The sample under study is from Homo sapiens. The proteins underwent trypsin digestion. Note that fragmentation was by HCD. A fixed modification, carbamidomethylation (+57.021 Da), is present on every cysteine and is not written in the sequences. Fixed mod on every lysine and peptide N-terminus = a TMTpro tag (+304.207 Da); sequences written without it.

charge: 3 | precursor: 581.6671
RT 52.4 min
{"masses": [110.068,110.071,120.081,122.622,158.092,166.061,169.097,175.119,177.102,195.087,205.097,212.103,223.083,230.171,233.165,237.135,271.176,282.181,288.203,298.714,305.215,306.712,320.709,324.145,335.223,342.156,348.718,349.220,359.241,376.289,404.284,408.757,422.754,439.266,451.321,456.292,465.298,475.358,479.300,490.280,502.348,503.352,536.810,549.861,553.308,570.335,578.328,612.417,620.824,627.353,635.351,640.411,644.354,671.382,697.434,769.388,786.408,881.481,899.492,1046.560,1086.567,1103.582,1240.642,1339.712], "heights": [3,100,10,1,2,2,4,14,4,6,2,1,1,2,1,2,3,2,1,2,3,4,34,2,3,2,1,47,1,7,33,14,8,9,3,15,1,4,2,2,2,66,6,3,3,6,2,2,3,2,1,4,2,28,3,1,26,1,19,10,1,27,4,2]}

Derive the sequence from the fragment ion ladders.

The precursor sits at m/z 581.6671 with charge 3+, so the neutral mass is 1741.979 Da.

The y ions, taken from the C-terminus, build up from water plus a proton (19.018):
y1 175.119: +156.101 = R
y2 288.203: +113.084 = L/I
y3 359.241: +71.038 = A
y4 456.292: +97.051 = P
y5 570.335: +114.043 = N
y6 671.382: +101.047 = T
y7 786.408: +115.026 = D
y8 899.492: +113.084 = L/I
y9 1046.560: +147.068 = F
y10 1103.582: +57.022 = G
y11 1240.642: +137.060 = H
y12 1339.712: +99.070 = V
Spacing between the final y ion and MH+: 403.27 = V with the terminal +304.21

For the b series, read from the N-terminus and start from a proton (1.007):
b1 404.284: +403.277 = V with the terminal +304.21
b2 503.352: +99.068 = V
b3 640.411: +137.059 = H
b4 697.434: +57.023 = G

Result: VVHGFLDTNPAIR, 1741.980 Da (calculated). The steps do not tell L from I, so the letters chosen there are not shown by the ladders.

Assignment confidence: firm
Fragment ions:
- 110.07: immonium H
- 120.08: immonium F
- 158.09: y1-NH3
- 169.10: internal-PA
- 175.12: y1
- 177.10: internal-GF-CO
- 195.09: internal-HG
- 205.10: internal-GF
- 212.10: internal-NP
- 237.14: internal-VH
- 271.18: y2-NH3
- 282.18: internal-PAI
- 288.20: y2
- 305.22: whole tag
- 320.71: b3++
- 342.16: internal-HGF
- 349.22: b4++
- 359.24: y3
- 376.29: a1
- 404.28: b1
- 422.75: b5++
- 439.27: y4-NH3
- 456.29: y4
- 475.36: a2
- 479.30: b6++
- 503.35: b2
- 536.81: b7++
- 553.31: y5-NH3
- 570.34: y5
- 578.33: b8-H2O++
- 612.42: a3
- 620.82: y11++
- 635.35: b9-H2O++
- 640.41: b3
- 644.35: b9++
- 671.38: y6
- 697.43: b4
- 769.39: y7-NH3
- 786.41: y7
- 881.48: y8-H2O
- 899.49: y8
- 1046.56: y9
- 1086.57: y10-NH3
- 1103.58: y10
- 1240.64: y11
- 1339.71: y12